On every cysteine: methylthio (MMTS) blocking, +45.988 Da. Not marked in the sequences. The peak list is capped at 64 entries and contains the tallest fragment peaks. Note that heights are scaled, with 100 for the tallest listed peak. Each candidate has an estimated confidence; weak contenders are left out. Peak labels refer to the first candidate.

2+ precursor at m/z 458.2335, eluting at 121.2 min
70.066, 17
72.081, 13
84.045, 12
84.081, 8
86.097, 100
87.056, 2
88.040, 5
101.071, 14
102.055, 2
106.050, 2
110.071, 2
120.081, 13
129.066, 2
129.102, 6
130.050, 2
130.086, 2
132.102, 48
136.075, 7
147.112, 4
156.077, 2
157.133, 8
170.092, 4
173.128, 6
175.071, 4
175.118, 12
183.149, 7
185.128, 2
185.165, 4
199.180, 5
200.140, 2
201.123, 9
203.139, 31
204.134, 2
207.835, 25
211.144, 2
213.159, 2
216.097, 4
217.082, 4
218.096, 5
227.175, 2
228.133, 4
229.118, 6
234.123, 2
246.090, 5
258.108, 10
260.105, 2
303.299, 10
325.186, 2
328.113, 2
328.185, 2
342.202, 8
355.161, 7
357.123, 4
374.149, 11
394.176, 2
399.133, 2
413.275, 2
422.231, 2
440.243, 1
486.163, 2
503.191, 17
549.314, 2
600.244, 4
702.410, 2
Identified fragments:
y1+: 132.10
y2+: 203.14
y4+: 413.28
b2+: 246.09
b3+: 374.15
b4+: 503.19
b5+: 600.24
y2-H2O+: 185.13
b3-NH3+: 357.12
b4-NH3+: 486.16
a1+: 87.06
a2+: 218.10
int(PI-CO): 183.15
int(PI): 211.14
int(QE): 258.11
int(MQ): 260.11
int(QEP): 355.16
imm. P: 70.07
imm. E-H2O: 84.05
imm. L/I: 86.10
imm. Q: 101.07
imm. E: 102.06
Sequence: NMQEPIAL - 0.99
Modifications: none
Chemical formula: C39H66N10O13S
Calculated mass: 914.4532 Da
Matched intensity: 60%
Bonds covered: 6 of 7
Precursor neutral mass: 914.452 Da
Cleavage: one end was not made by the enzyme
Residues whose order the peaks leave open: N1-M2

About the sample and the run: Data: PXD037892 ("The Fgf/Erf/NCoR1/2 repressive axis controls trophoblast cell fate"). Sample species: Mus musculus. Anti-FLAG M2 co-immunoprecipitation from nuclear extracts of Tbl1x-3xFlag trophoblast stem cells; on-bead trypsin/LysC digestion; nano RSLC coupled to Orbitrap Fusion Lumos or Q Exactive HF. The sample: strain: TSGFP trophoblast stem cell line; material: trophoblast stem cells; genotype: Tbl1x-3xFlag overexpression; treatment: PD0325901; dose: 3 µM; extract: anti-FLAG co-immunoprecipitation of nuclear extract, on-bead digest; method: Q Exactive HF. Proteins were proteolysed with trypsin. Dissociation method: HCD.